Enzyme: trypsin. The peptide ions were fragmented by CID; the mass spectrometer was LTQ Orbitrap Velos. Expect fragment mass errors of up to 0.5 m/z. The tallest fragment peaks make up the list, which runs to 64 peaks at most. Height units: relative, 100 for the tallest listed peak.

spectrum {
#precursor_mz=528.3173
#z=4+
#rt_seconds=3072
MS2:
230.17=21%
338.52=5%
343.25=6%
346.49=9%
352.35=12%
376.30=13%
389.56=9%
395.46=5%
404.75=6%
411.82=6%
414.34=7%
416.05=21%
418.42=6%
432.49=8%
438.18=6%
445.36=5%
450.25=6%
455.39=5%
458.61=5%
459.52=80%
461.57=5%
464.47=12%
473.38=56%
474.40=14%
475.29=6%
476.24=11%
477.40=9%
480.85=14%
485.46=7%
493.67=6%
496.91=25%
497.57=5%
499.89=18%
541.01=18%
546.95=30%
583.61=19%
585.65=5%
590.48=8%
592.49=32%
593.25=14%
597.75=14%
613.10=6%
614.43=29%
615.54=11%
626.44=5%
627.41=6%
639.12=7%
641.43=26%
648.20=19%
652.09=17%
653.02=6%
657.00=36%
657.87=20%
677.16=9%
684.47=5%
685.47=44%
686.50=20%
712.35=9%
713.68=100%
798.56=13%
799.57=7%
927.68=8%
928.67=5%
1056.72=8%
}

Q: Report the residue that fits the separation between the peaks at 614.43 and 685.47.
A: The gap comes to 71.04. The residue that fits is alanine (A), residue mass 71.04.

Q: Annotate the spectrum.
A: 376.30 y1, 414.34 b2, 416.05 y3++, 459.52 y4++, 464.47 b7++, 473.38 y2, 474.40 y2 iso1, 476.24 y8+++, 485.46 b3, 499.89 y9+++, 546.95 b11+++, 583.61 y6-H2O++, 592.49 y6++, 614.43 b4, 615.54 b4 iso1, 657.00 y7++, 685.47 b5, 686.50 b5 iso1, 713.68 y8++, 798.56 b6, 799.57 b6 iso1, 927.68 b7, 928.67 b7 iso1, 1056.72 b8

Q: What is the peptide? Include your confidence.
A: (tmt)-ALAEAIEEHSK(tmt)PK(tmt)
Probability: 0.99

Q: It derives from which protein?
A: PWWP domain-containing protein (PECAL_2P14730, A0A8J2WU54), residues 200 to 212.

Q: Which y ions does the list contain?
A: y1, y2, y3, y4, y6, y7, y8 and y9.

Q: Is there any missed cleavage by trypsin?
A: Missed cleavages: none.

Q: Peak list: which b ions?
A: b2, b3, b4, b5, b6, b7, b8 and b11.